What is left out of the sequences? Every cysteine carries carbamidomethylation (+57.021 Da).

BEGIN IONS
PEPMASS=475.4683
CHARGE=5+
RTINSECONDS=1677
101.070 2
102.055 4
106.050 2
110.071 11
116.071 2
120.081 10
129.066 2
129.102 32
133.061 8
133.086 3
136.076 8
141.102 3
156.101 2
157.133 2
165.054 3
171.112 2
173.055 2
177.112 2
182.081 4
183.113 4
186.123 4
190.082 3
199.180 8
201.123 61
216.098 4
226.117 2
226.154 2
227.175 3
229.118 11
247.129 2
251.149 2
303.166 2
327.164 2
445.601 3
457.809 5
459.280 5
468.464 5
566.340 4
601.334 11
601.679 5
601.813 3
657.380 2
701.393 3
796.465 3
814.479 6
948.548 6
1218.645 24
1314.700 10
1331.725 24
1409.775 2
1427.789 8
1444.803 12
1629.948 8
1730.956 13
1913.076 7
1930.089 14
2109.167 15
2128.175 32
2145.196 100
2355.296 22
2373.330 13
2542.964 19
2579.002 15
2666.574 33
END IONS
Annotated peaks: 133.061: y1 +N; 190.082: y2 +G; 303.166: y3 +L; 1218.645: y11; 1331.725: y12 +I; 1444.803: y13 +L; 1930.089: y18; 2145.196: y20 +TN; 229.118: b2 +DL; 173.055: y2-NH3; 1314.700: y12-NH3; 1427.789: y13-NH3; 1913.076: y18-NH3; 2128.175: y20-NH3; 201.123: a2; 171.112: int. LG; 186.123: int. GK; 199.180: int. LI-CO; 216.098: int. TN; 227.175: int. LI; 251.149: int. HL; 101.070: Q immonium; 110.071: H immonium
Match: DLTNKATGKLIAQGRHTKHLGN 99%
Modified residues: none; Theoretical neutral mass: 2372.3037 Da; Error: +0.6 ppm; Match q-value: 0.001; Organism: Homo sapiens; Neutral mass: 2372.305 Da

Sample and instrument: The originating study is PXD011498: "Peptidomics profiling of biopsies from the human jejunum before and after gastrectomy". This sample is of Homo sapiens origin. Sample conditions: material: jejunum biopsy tissue; extract: peptides, guanidine HCl homogenate, acetonitrile precipitation, HLB solid phase extraction, reduced and alkylated. Digestion enzyme: none used. Mass spectrometer: Q Exactive.